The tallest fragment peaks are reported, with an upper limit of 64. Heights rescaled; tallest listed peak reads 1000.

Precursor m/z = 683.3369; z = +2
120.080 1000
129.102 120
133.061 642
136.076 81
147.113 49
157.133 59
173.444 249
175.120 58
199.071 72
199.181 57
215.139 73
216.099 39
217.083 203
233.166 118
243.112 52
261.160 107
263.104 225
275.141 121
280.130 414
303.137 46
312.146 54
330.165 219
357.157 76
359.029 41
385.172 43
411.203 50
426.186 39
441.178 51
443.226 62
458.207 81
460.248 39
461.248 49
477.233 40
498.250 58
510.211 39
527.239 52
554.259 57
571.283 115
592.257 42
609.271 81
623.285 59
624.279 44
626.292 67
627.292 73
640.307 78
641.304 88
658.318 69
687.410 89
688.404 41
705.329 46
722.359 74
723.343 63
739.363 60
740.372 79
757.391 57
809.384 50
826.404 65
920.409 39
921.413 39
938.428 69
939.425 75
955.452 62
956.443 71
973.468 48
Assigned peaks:
133.061  y1
280.130  y2
215.139  b2
443.226  b4
571.283  b5
658.318  b6
757.391  b7
973.468  b9
263.104  y2-NH3
592.257  y5-NH3
554.259  b5-NH3
640.307  b6-H2O
739.363  b7-H2O
740.372  b7-NH3
826.404  b8-H2O
955.452  b9-H2O
956.443  b9-NH3
199.071  internal SE-H2O
216.099  internal TN
217.083  internal SE
233.166  internal LF-CO
243.112  internal NQ
261.160  internal LF
330.165  internal SEL
477.233  internal SELF
120.080  imm F
Proposed peptide: ITNNQSVSELFN - confident
Modifications: none; Elemental formula: C58H92N16O22; Theoretical neutral mass: 1364.6572 Da; Precursor mass error: +1.5 ppm; Share of listed intensity explained: 62%; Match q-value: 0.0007; Source protein: Ribose-phosphate pyrophosphokinase (prs, Q8RHM2); Organism: Fusobacterium nucleatum; Precursor neutral mass: 1364.659 Da

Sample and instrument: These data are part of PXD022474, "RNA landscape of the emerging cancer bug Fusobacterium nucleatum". The origin of the sample is Fusobacterium nucleatum subsp. nucleatum ATCC 23726. Sample conditions: strain: ATCC 23726. Proteins were cut into peptides with trypsin. Mass spectrometer Orbitrap Fusion, fragmentation HCD.